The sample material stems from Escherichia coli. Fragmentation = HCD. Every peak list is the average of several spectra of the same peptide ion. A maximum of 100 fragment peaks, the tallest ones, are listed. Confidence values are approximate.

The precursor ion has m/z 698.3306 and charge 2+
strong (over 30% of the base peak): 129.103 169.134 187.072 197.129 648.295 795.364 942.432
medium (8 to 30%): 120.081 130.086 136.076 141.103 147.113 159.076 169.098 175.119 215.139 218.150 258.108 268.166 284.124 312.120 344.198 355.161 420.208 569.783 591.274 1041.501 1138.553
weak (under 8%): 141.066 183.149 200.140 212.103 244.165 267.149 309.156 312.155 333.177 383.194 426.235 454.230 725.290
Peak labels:
- 147.11: y1+
- 218.15: y2+
- 333.18: y3+
- 420.21: y4+
- 591.27: y6+
- 648.30: y7+
- 795.36: y8+
- 942.43: y9+
- 1041.50: y10+
- 1138.55: y11+
- 569.78: y11++
- 187.07: b2+
- 258.11: b3+
- 355.16: b4+
- 454.23: b5+
- 129.10: y1-H2O+
- 130.09: y1-NH3+
- 200.14: y2-H2O+
- 159.08: a2+
- 426.24: a5+
- 141.10: internal-AP-CO
- 169.10: internal-AP
- 169.13: internal-PV-CO
- 197.13: internal-PV
- 268.17: internal-APV
- 284.12: internal-DAP
- 344.20: internal-PVF
- 383.19: internal-DAPV
- 120.08: F immonium
Sequence: ADAPVFFGGNSDAK, probability 0.99
Elemental formula: C62H90N16O21
Intensity explained: 89%
Protein match: Nucleoside-specific channel-forming protein Tsx (tsx, P0A927)
Organism: Escherichia coli